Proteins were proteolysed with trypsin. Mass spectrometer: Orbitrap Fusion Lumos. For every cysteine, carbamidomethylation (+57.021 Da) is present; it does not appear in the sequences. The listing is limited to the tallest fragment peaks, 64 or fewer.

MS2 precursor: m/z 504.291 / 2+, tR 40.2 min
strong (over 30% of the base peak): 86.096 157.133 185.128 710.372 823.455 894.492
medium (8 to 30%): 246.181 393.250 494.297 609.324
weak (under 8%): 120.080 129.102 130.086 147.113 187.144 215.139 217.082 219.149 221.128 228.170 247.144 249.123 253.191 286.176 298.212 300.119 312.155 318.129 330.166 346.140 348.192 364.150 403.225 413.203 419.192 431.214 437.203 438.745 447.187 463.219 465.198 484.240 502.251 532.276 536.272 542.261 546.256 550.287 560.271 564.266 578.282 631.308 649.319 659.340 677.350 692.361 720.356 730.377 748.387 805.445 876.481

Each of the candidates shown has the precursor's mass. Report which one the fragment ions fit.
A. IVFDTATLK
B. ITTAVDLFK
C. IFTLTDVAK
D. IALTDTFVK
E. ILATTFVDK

Option: D; peptide: IALTDTFVK.

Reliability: 99%
Ion assignments:
ion	m/z
L/I immonium	86.096
a2	157.133
b2	185.128
y7	823.455
y8	894.492
y6	710.372
y4	494.297
y5	609.324
y2	246.181
y3	393.250
y1	147.113
internal TDT	318.129
internal TDTF	465.198
internal TDT-H2O	300.119
internal DTF-H2O	346.140
internal TF	249.123
internal LTDT	431.214
y8-H2O	876.481
y7-H2O	805.445
internal DTF	364.150
internal LT	215.139
y1-H2O	129.102
internal LT-CO	187.144
F immonium	120.080
y1-NH3	130.086
internal TFV	348.192
internal TD	217.082
y6-H2O	692.361
b3	298.212
internal DTFV	463.219
internal ALT	286.176
y8-H2O^2	438.745
internal TF-CO	221.128
y2-H2O	228.170
internal LTD	330.166
internal FV-CO	219.149
internal LTD-H2O	312.155
internal FV	247.144
y7-H2O^2	403.225